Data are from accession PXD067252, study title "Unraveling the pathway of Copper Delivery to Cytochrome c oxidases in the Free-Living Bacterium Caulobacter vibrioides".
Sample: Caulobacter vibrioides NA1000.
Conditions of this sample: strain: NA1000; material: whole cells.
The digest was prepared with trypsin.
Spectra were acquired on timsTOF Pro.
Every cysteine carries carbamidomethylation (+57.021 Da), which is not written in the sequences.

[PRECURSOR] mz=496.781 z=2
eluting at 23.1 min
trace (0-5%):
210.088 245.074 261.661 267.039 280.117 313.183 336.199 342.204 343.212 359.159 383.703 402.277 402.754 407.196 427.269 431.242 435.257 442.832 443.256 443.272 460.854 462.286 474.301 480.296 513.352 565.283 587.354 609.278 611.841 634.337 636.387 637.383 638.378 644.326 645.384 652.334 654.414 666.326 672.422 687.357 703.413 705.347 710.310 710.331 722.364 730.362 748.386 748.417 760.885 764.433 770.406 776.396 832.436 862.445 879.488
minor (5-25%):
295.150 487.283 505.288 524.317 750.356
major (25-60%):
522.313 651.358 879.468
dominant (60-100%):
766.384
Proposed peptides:
- LIDEPLHR: secure, 99%
Mods: none; Chemical formula: C44H73N13O13; Theoretical neutral mass: 991.5451 Da; From protein: Long-chain-fatty-acid--CoA ligase (CCNA_00192, A0A0H3C3Z8); Position in protein: 33-40; Taxon: Caulobacter vibrioides; Measured neutral mass: 991.547 Da; Order taken from the database: P5-R8
Ion assignments: y6 = 766.384 | y4 = 522.313 | y5 = 651.358 | y7 = 879.468 | y4-NH3 = 505.288 | y2-NH3 = 295.150 | b3 = 342.204 | y4++ = 261.661 | y5-NH3 = 634.337 | internal DE = 245.074 | y7-NH3 = 862.445